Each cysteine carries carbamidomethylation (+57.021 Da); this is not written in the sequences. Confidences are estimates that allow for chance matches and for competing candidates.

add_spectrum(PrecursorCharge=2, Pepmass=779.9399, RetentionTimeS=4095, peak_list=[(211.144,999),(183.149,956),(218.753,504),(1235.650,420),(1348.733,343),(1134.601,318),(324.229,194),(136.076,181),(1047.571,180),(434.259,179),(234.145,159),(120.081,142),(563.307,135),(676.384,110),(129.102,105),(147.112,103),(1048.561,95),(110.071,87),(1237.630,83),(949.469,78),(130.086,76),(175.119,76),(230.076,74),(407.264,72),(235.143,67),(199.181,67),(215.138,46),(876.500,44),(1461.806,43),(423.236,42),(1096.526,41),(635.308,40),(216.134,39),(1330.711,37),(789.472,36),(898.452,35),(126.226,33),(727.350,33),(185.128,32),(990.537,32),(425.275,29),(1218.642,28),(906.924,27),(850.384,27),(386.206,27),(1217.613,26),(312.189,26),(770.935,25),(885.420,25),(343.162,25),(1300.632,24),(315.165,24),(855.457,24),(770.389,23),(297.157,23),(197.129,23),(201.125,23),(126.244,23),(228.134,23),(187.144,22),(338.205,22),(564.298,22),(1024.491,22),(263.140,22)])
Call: PLLTSGNSLLESLSK
Confidence: 0.99
Formula: C68H119N17O24; Error: +2.5 ppm; Share of listed intensity explained: 69%; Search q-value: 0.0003; Observed mass: 1557.865 Da; Order not shown by the fragments: S12-L13
Fragment ions: 211.144 b2; 183.149 a2; 1235.650 y12; 1348.733 y13; 1134.601 y11; 324.229 b3; 1047.571 y10; 434.259 y4; 234.145 y2; 563.307 y5; 676.384 y6; 129.102 y1-H2O; 147.112 y1; 130.086 y1-NH3; 407.264 b4-H2O; 215.138 int LT; 876.500 y8; 1461.806 y14; 216.134 y2-H2O; 1330.711 y13-H2O; 789.472 y7; 990.537 y9; 425.275 b4; 770.935 p-H2O 2+; 315.165 int NSL; 297.157 int NSL-H2O; 197.129 int LT-H2O; 201.125 int SL; 187.144 int LT-CO

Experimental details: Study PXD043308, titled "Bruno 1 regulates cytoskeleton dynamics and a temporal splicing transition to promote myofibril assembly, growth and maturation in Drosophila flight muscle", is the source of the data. Sample: Drosophila melanogaster. Recorded for this sample: material: flight muscle. Digested with trypsin. For these measurements the instrument was Q Exactive HF and fragmentation was done by HCD.